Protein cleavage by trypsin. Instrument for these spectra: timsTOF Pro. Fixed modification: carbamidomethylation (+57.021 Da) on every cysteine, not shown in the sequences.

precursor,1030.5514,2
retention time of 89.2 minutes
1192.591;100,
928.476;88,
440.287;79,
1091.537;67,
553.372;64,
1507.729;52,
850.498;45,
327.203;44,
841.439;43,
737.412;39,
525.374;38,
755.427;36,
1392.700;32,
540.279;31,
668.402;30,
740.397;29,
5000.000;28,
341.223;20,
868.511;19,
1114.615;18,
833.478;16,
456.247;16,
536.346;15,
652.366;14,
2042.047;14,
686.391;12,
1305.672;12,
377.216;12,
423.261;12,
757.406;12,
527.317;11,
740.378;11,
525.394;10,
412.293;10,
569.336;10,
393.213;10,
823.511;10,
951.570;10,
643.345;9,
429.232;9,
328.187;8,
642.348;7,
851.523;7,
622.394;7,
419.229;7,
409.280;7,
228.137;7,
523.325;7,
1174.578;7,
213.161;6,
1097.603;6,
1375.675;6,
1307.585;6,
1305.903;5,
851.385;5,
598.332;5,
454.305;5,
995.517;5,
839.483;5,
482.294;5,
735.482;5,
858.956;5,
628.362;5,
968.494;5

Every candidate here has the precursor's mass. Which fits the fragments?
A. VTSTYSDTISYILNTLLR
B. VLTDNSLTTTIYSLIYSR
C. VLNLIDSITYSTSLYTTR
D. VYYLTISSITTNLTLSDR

The answer is C.

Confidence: secure, 99%
What each peak is:
m/z 213.161: b2
m/z 228.137: internal LN
m/z 327.203: b3
m/z 377.216: y3
m/z 412.293: a4
m/z 423.261: b4-NH3
m/z 429.232: internal LIDS
m/z 440.287: b4
m/z 454.305: internal LNLI
m/z 456.247: internal NLID
m/z 525.374: a5
m/z 536.346: b5-NH3
m/z 540.279: y4
m/z 553.372: b5
m/z 668.402: b6
m/z 737.412: b7-H2O
m/z 740.397: y6
m/z 755.427: b7
m/z 841.439: y7
m/z 850.498: b8-H2O
m/z 868.511: b8
m/z 928.476: y8
m/z 1091.537: y9
m/z 1114.615: b10-H2O
m/z 1174.578: y10-H2O
m/z 1192.591: y10
m/z 1305.672: y11
m/z 1375.675: y12-NH3
m/z 1392.700: y12
m/z 1507.729: y13